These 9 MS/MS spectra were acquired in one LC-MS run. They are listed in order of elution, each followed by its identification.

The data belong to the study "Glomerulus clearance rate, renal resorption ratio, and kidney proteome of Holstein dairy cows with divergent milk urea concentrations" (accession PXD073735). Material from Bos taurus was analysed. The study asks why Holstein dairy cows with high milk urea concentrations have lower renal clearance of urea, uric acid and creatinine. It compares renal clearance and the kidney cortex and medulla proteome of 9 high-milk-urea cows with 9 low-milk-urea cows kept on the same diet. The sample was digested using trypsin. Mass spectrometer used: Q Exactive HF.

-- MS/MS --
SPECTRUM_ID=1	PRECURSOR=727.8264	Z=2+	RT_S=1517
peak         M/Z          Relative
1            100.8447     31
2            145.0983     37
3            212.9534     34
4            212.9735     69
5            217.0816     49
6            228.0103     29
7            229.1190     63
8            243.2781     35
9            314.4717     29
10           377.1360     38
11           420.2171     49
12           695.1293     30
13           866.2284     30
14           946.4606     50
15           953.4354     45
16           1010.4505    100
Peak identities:
229.1190  b2
420.2171  y4
946.4606  y10-64
953.4354  y9
1010.4505  y10
Assignment: LDSEGGSEM(ox)LSSAR [0.90]
Chemical formula: C56H95N17O26S; Precursor error: +1.9 ppm; Matched intensity: 43%; Order not fixed by the main ion series: L1-D2, S3-E4, G6-L10, S11-R14

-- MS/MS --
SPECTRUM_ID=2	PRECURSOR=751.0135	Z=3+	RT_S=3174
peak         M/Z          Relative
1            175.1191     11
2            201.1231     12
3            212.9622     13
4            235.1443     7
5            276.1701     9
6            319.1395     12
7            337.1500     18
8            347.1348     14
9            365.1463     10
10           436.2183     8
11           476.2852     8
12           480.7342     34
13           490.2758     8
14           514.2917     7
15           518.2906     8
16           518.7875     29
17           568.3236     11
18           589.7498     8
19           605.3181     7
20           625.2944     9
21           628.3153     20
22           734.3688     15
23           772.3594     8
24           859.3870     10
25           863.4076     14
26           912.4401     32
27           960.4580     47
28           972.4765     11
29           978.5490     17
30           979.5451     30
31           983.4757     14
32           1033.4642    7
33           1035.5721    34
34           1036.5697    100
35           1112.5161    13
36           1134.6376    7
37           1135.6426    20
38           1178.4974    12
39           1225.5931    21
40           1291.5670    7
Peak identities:
175.1191  y1
476.2852  y4
480.7342  y8^2
589.7498  b10^2
605.3181  y5
734.3688  y6
863.4076  y7
960.4580  y8
1178.4974  b10
1291.5670  b11
Assignment: VSDM(ox)EEDKLDLPEEEITSR [0.90]
Chemical formula: C92H151N23O40S; Precursor error: -1.0 ppm; Matched intensity: 24%; Order not fixed by the main ion series: V1-D10, I16-S18

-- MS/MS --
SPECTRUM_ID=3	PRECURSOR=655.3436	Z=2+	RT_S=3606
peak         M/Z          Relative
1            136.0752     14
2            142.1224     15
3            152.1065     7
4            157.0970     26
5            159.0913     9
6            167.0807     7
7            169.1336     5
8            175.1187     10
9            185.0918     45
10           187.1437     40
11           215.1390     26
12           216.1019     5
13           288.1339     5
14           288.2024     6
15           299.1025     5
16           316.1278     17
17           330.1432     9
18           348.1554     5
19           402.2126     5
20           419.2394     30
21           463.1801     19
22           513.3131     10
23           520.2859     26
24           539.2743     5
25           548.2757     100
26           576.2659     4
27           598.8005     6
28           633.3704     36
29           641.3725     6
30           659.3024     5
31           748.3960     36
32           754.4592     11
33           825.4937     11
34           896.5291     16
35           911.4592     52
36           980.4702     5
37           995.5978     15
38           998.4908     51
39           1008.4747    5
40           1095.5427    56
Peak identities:
136.0752  imm(Y)
157.0970  int PS-28
167.0807  int PS-18
175.1187  y1
185.0918  int PS
187.1437  a2
215.1390  b2
330.1432  int PSY-18
348.1554  int PSY
402.2126  y3-17
419.2394  y3
463.1801  int PSYD
520.2859  y4
539.2743  y9-18^2
548.2757  y9^2
576.2659  int PSYDL
598.8005  y10^2
633.3704  y5
659.3024  b6-18
748.3960  y6
911.4592  y7
998.4908  y8
1095.5427  y9
Assignment: LTPSYDLTPFR [0.99]
Chemical formula: C61H92N14O18; Precursor error: +0.9 ppm; Matched intensity: 80%; Order not fixed by the main ion series: P9-F10
Further peaks fit a co-eluting peptide: WEVAALQPQLR (2+, m/z 655.86): y2 288.2024, b2 316.1278, y4 513.3131, y5 641.3725, y6 754.4592, y7 825.4937, y8 896.5291, y9 995.5978

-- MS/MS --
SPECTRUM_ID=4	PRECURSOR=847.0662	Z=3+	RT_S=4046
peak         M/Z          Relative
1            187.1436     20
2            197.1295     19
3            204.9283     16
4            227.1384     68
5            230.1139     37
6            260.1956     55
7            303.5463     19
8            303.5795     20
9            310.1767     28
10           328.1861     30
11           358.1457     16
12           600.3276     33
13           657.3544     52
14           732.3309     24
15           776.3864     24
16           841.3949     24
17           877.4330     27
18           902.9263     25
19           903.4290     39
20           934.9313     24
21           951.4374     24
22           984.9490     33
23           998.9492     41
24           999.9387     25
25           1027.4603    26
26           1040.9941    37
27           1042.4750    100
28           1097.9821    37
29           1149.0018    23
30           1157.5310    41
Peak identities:
227.1384  b2
230.1139  int TQ
260.1956  y2
310.1767  b3-18
328.1861  b3
600.3276  y5
657.3544  y6
998.9492  y18^2
1042.4750  y19^2
1097.9821  y20-17^2
Assignment: (ac)-ALTQSEDAMTGDTDKYLGPQDLK [0.90]
Chemical formula: C107H171N27O42S; Precursor error: -1.1 ppm; Matched intensity: 49%; Order not fixed by the main ion series: A1-L2, E6-L17, P19-D21, L22-K23

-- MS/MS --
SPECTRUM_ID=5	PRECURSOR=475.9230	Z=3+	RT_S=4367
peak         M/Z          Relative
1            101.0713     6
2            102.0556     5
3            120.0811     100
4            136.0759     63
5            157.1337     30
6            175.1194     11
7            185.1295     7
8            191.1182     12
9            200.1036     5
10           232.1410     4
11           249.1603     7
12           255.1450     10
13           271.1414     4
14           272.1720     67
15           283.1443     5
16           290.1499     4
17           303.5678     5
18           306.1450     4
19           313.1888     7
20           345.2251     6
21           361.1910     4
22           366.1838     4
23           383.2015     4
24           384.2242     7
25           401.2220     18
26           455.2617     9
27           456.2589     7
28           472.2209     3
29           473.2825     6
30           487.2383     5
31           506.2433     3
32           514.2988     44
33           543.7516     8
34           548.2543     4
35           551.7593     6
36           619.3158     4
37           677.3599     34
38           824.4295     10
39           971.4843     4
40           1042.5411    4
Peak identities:
101.0713  imm(Q)
102.0556  imm(E)
120.0811  imm(F)
136.0759  imm(Y)
157.1337  a2
175.1194  y1
185.1295  b2
200.1036  int QA
255.1450  y2-17
271.1414  int QAA
272.1720  y2
290.1499  int AAF
313.1888  b3
366.1838  int AFF
383.2015  y3-18
384.2242  b4
401.2220  y3
455.2617  b5
514.2988  y4
677.3599  y5
824.4295  y6
971.4843  y7
1042.5411  y8
Assignment: AIQAAFFYLEPR [0.99]
Chemical formula: C69H100N16O17; Precursor error: +1.4 ppm; Matched intensity: 83%; Order not fixed by the main ion series: A1-I2

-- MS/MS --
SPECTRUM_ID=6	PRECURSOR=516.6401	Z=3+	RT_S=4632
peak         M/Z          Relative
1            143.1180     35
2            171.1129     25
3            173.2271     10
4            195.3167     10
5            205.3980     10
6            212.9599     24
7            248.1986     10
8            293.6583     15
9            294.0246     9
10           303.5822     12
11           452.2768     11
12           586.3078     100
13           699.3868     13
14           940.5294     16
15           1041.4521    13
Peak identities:
143.1180  a2
171.1129  b2
293.6583  y4^2
586.3078  y4
699.3868  y5
940.5294  y7
Assignment: AVLGPAVQLLPWQR [0.90]
Chemical formula: C73H118N20O17; Precursor error: +0.1 ppm; Matched intensity: 65%; Order not fixed by the main ion series: A1-V2, L3-V7, Q8-L9, P11-R14

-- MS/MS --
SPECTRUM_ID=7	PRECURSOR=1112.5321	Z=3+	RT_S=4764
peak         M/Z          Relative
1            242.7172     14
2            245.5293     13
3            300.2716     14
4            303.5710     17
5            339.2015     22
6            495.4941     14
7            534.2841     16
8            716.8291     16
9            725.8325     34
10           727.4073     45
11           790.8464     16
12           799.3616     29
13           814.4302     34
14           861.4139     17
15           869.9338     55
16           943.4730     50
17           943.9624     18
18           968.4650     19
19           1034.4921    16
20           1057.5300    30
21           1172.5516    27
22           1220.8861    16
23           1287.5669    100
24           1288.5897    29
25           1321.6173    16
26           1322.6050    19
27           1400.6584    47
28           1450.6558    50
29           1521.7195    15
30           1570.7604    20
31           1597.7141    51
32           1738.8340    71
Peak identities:
339.2015  int PAGL
716.8291  b12-18^2
725.8325  b12^2
727.4073  y7
790.8464  b13-17^2
799.3616  b13^2
814.4302  y8
861.4139  y17-17^2
869.9338  y17^2
943.4730  y9
968.4650  b17^2
1034.4921  b9
1057.5300  y10
1172.5516  y11
1287.5669  y12
1321.6173  b11
1400.6584  y13
1450.6558  b12
1521.7195  y28-18^2
1570.7604  y15
1597.7141  b13
1738.8340  y17
Assignment: QFRPPMGGYC(pam)LEFPAGLIDDNESPEAAALR [0.90]
Chemical formula: C147H223N39O46S2; Precursor error: -0.2 ppm; Matched intensity: 82%; Order not fixed by the main ion series: Q1-Y9, C10-L11, P14-A15, G16-L17, P24-R30

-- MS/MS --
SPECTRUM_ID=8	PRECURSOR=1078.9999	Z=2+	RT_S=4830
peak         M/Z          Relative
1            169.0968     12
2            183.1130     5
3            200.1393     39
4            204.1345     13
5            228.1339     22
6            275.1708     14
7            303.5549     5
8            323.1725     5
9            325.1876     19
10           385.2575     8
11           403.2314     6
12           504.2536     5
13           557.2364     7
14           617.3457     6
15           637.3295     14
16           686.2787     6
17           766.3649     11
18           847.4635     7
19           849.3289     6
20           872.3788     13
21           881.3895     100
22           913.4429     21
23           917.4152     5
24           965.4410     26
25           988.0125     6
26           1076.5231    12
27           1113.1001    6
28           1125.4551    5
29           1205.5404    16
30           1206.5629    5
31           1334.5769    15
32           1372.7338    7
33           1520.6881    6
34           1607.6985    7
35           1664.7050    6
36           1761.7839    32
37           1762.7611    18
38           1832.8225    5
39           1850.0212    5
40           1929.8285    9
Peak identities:
169.0968  int PA
200.1393  a2
204.1345  y2
228.1339  b2
275.1708  y3
323.1725  int PAPG
325.1876  b3
403.2314  y4
557.2364  int PGSWE
637.3295  b7
686.2787  int PGSWEE
766.3649  y7
872.3788  y15-18^2
881.3895  y15^2
913.4429  y8
965.4410  y17^2
1076.5231  y9
1205.5404  y10
1334.5769  y11
1520.6881  b13
1607.6985  b14
1664.7050  y14
1761.7839  y15
1832.8225  y16
1929.8285  y17
Assignment: NLPAPGSWEEYFESFQAGK [0.99]
Chemical formula: C100H137N23O31; Precursor error: +0.1 ppm; Matched intensity: 81%; Order not fixed by the main ion series: N1-L2, G6-S7, G18-K19

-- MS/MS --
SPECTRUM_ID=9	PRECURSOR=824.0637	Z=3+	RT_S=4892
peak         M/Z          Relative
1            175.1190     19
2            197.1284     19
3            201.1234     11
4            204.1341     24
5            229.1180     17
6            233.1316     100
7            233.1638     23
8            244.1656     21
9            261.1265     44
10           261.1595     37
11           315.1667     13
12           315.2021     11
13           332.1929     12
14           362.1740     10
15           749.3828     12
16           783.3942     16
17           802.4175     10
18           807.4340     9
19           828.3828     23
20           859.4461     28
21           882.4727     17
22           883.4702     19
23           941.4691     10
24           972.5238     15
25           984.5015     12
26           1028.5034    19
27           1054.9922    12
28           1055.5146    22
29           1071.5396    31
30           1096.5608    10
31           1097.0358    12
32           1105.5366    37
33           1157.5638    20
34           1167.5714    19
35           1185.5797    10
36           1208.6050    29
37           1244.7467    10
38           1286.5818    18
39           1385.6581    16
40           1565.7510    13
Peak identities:
197.1284  b2-64
201.1234  int DL-28
204.1341  y2
229.1180  int DL
233.1316  a2
233.1638  int FL-28
261.1265  b2
261.1595  int FL
315.1667  y3-17
332.1929  y3
362.1740  b3
783.3942  y13^2
883.4702  y7
984.5015  y8
1054.9922  y18^2
1071.5396  y9
1097.0358  y19-17^2
1105.5366  y19^2
1208.6050  y10
1565.7510  y13
Assignment: M(ox)LTDSDLIDEIHSTYQFLQGK [0.90]
Chemical formula: C108H168N26O38S; Precursor error: -1.7 ppm; Matched intensity: 61%; Order not fixed by the main ion series: M1-L2, D4-I8, D9-I11, Y15-L18, G20-K21